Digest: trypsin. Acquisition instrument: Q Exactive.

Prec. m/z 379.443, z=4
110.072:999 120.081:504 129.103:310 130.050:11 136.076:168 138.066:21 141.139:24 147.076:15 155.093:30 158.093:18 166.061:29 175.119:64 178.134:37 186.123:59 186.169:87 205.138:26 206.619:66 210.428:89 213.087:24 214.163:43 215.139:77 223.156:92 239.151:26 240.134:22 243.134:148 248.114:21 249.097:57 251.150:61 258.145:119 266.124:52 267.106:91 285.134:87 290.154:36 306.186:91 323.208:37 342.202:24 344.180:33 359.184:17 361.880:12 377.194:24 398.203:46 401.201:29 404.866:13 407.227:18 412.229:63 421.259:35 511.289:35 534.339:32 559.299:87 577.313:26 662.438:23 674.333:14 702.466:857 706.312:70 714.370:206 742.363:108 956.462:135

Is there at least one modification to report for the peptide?
No reportable modification.

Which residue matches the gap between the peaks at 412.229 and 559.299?
Gap of 147.070 observed, consistent with residue mass 147.068 for phenylalanine (F).

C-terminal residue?
Lysine, K.

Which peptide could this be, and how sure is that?
1. HLDRGYVDFHQK, high, 99%

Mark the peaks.
412.229 y3+, 206.619 y3++, 559.299 y4+, 251.150 b2+, 290.154 b5++, 742.363 b6+, 956.462 b8+, 129.103 y1-H2O+, 258.145 y2-NH3+, 223.156 a2+, 714.370 a6+, 266.124 internal HQ, 285.134 internal FH, 377.194 internal RGY, 110.072 immonium H, 120.081 immonium F, 136.076 immonium Y

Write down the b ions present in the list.
b2, b5, b6 and b8.

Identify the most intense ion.
m/z 110.072 is labelled immonium H, which refers to the immonium ion of histidine.

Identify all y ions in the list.
y3 and y4.